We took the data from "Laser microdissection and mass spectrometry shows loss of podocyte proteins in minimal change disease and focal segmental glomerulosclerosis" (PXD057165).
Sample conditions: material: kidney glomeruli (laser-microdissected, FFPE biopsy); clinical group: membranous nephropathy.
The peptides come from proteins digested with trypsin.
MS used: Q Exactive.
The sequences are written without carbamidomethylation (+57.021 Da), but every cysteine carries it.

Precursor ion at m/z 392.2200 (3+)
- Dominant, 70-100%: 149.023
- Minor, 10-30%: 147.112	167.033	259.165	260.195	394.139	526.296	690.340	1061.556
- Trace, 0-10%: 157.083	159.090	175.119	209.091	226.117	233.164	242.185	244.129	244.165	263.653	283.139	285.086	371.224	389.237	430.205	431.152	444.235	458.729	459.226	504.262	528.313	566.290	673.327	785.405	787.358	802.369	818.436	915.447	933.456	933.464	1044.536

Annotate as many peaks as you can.
147.112 [y(1) +K], 260.195 [y(2) +L], 389.237 [y(3) +E], 504.262 [y(4) +D], 690.340 [y(5) +W], 818.436 [y(6) +K], 933.464 [y(7) +D], 1061.556 [y(8) +K], 242.185 [b(2) +LK], 915.447 [b(7)], 371.224 [y(3)-H2O], 1044.536 [y(8)-NH3], 430.205 [internal DKW], 431.152 [internal WDE], 159.090 [Imm-W]

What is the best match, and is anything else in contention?
LKDKWDELK
Est. probability: 99%